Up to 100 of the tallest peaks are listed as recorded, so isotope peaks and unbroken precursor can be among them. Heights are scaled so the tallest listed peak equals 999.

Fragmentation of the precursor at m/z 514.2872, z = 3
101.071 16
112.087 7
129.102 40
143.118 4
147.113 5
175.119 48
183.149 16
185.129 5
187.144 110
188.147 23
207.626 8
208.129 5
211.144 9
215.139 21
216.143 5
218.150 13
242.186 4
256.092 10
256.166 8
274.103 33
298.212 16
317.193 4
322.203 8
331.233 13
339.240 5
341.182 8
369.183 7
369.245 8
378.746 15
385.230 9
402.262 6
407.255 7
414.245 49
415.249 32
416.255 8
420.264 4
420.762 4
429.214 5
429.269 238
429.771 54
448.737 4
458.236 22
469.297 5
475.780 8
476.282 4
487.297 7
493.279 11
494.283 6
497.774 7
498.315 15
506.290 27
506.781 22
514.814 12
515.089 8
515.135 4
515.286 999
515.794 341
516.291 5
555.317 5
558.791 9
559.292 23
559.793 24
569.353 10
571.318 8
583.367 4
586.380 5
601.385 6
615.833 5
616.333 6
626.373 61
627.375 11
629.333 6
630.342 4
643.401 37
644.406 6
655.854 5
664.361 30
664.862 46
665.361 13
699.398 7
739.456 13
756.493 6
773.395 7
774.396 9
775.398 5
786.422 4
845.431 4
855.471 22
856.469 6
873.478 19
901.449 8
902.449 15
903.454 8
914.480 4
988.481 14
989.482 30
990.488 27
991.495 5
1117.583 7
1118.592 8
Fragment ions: 175.119 [y1], 317.193 [y3], 414.245 [y4], 207.626 [y4++], 629.333 [y6], 773.395 [y8], 901.449 [y10], 988.481 [y11], 558.791 [y12++], 215.139 [b2], 187.144 [a2], 339.240 [int. PLK], 101.071 [immonium Q], 112.087 [immonium R-NH3], 188.147 [a2 isotope], 208.129 [y4++ isotope], 216.143 [b2 isotope], 630.342 [y6 isotope]
Interpretation: TLPLKSGAGSSQPAAR
How sure: very strong
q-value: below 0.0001
From protein: Glycosyl hydrolase (Amuc_1120, B2UR61)
Residues: 781-796
Precursor neutral mass: 1539.840 Da
Order taken from the database: T1-L2, P3-L4, G7-A8, G9-S10, S11-Q12

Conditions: Species: Akkermansia muciniphila ATCC BAA-835. Sample details: strain: MucT (ATCC BAA-835); material: cells; medium: basal medium; treatment: vehicle control; time: 21 h. Digest: trypsin. The instrument was Orbitrap Exploris 480, and the fragmentation method was HCD.